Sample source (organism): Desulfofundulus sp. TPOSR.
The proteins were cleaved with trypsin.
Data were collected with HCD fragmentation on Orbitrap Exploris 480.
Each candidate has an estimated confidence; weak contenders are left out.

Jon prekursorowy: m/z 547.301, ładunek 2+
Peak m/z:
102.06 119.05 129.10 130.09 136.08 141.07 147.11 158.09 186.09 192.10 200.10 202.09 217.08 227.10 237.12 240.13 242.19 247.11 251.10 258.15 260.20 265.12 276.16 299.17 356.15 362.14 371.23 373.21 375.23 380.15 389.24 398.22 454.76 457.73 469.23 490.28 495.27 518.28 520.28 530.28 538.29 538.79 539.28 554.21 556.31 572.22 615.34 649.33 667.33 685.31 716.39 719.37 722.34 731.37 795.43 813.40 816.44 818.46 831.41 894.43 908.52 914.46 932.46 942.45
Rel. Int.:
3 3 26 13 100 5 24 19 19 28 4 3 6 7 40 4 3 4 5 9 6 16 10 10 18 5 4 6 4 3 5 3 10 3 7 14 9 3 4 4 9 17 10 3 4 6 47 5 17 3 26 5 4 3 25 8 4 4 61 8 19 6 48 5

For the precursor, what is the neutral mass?
1092.587 Da, from (m/z − 1.00728) × 2.

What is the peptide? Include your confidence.
NALKEYVEK
Confidence in the match: 99%
Other contenders: none found

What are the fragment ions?
102.06: imm E
129.10: y_1-H2O
130.09: y_1-NH3
136.08: imm Y
147.11: y_1
158.09: a_2
186.09: b_2
242.19: internal LK
258.15: y_2-H2O
276.16: y_2
299.17: b_3
371.23: internal LKE
375.23: y_3
398.22: y_6(2+)
454.76: y_7(2+)
490.28: y_8(2+)
520.28: y_4-H2O
538.29: y_4
538.79: prec-NH3(2+)
539.28: b_5-NH3
556.31: b_5
649.33: y_5-H2O
667.33: y_5
719.37: b_6
795.43: y_6
818.46: b_7
908.52: y_7